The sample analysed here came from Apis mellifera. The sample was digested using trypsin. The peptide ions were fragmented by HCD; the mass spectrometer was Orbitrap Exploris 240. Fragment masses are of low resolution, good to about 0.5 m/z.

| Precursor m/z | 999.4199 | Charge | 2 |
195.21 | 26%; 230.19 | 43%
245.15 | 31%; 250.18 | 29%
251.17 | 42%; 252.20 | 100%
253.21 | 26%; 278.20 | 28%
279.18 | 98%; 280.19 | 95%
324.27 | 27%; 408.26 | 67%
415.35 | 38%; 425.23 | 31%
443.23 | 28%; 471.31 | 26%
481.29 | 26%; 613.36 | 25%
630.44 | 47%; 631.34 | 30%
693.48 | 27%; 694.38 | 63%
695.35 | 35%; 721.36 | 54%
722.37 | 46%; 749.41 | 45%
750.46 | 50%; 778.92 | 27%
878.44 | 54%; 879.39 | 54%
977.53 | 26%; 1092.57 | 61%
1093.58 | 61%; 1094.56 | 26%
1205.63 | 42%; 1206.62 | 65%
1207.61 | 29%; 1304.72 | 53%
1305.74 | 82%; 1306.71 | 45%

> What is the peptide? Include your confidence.
YDEFGHEVDLVHNYM[+15.9949]N - very high

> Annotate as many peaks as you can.
279.18 = b2, 408.26 = b3, 694.38 = y5, 1092.57 = b9, 721.36 = a6 or b12++, 878.44 = b7, 1304.72 = b11, 749.41 = b6, 1205.63 = b10, 251.17 = a2, 695.35 = y5 isotope, 425.23 = y3-H2O, 443.23 = y3, 977.53 = b8

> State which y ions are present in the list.
y3 and y5.

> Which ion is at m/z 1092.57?
The peak at m/z 1092.57 is the ion b9, which here means the first 9 residues (YDEFGHEVD), charge 1+.

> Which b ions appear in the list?
b2, b3, b6, b7, b8, b9, b10 and b11.

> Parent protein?
Hexamerin 70b (Hex70b, Q6J4Q1), residues 522 to 537.